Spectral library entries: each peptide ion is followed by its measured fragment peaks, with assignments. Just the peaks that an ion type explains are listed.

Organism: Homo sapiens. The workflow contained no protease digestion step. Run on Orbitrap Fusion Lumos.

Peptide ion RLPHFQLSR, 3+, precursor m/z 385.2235
110.071=39 <imm. H>
120.081=52 <imm. F>
175.119=11 <y1>
270.192=18 <b2>
367.244=30 <b3>
375.235=29 <y3>
476.309=70 <a4>
485.286=70 <y4-H2O>
486.267=13 <y4-NH3>
503.293=42 <y4>
504.303=100 <b4>
650.362=70 <y5>
779.429=12 <b6>
787.423=13 <y6>
Probability correct: 0.99

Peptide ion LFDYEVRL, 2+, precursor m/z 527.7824
120.081=17 <imm. F>
233.164=31 <a2>
261.159=6 <b2>
263.102=3 <FD internal>
288.203=3 <y2>
376.185=4 <b3>
387.271=6 <y3>
516.312=9 <y4>
679.377=23 <y5>
794.403=100 <y6>
941.470=45 <y7>
Probability correct: 0.99